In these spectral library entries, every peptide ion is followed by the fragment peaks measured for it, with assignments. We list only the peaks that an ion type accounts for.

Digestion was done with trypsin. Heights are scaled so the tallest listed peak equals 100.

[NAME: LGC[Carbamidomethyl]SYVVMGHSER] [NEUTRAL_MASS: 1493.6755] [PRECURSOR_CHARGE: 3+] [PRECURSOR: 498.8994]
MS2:
- (110.071,21.92) <imm(H)>
- (133.043,44.19) <imm(C(cam))>
- (136.075,19.01) <imm(Y)>
- (143.117,26.25) <a(2)>
- (171.113,19.98) <b(2)>
- (175.119,36.21) <y(1)>
- (223.107,38.50) <internal-SY-CO>
- (251.103,18.08) <internal-SY>
- (358.663,20.13) <y(6)++>
- (391.192,26.66) <y(3)>
- (585.272,74.61) <y(5)>
- (716.315,100.00) <y(6)>
- (815.379,94.29) <y(7)>
- (914.451,48.88) <y(8)>
- (1077.520,29.10) <y(9)>
- (1164.540,33.94) <y(10)>
Est. probability: 0.99